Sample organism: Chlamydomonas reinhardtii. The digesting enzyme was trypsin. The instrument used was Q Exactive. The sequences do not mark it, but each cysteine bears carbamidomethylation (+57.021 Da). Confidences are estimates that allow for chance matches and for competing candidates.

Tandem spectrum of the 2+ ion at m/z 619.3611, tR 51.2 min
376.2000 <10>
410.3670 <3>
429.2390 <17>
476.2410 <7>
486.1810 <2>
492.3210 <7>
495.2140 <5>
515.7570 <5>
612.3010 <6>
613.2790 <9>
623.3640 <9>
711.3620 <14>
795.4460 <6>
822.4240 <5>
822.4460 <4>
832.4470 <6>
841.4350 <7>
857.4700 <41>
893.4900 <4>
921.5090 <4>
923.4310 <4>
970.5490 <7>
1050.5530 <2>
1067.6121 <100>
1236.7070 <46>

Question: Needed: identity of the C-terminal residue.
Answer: It is lysine (K).

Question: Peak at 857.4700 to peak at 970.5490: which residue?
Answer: Measured gap 113.0790 versus residue mass 113.0841: a match to leucine or isoleucine (L/I).

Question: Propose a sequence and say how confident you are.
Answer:
  VAPLPHMFVVK - 0.99

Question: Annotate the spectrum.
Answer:
ion	m/z
y9	1067.6121
y7	857.4700
y7^2	429.2390
int. PHMFVV	711.3620
y5	623.3640
y8	970.5490
y4	492.3210
int. PHMFV	612.3010

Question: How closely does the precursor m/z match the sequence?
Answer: The expected m/z is 619.3599, making the error +1.9 ppm.

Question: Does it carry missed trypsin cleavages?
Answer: No site was missed.

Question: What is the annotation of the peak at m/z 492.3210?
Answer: The m/z 492.3210 peak is y4, meaning the last 4 residues (FVVK), charge 1+.

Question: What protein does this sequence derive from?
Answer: Succinate dehydrogenase [ubiquinone] iron-sulfur subunit, mitochondrial (CHLRE_06g264200v5, A8HX04), residues 144 to 154.